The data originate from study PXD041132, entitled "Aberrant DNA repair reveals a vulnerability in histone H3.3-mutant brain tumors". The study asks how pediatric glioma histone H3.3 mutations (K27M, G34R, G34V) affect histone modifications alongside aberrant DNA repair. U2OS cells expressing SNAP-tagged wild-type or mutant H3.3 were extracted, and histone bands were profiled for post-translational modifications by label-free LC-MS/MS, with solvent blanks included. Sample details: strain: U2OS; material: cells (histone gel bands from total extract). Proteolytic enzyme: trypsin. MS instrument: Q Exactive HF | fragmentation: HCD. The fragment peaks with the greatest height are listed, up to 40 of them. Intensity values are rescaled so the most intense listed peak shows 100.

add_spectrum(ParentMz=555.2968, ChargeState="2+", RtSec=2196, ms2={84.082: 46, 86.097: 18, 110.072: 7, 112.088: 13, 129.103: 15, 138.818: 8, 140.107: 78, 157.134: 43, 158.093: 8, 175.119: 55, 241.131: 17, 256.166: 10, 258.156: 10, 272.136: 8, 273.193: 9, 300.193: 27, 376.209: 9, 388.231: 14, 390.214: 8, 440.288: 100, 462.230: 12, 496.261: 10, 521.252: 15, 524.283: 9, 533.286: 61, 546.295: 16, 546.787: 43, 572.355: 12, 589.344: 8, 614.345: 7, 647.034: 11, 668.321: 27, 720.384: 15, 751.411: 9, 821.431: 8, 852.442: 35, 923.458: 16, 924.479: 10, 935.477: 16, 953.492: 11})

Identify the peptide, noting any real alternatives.
TRK[+56.0262]FMTNR
ID confidence: 0.90

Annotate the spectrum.
Imm-R-NH3 112.088 | y1-NH3 158.093 | y1 175.119 | b2-NH3 241.131 | b2 258.156 | y2-NH3 272.136 | y3 390.214 | y7-NH3 2+ 496.261 | y4 521.252 | precursor-H2O 2+ 546.295 | precursor-NH3 2+ 546.787 | b4 589.344 | y5 668.321 | b5 720.384 | b6 821.431 | y6 852.442 | b7 935.477

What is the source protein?
Small ribosomal subunit protein eS24 (RPS24, P62847), residues 9 to 16.

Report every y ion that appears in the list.
y1, y3, y4, y5 and y6.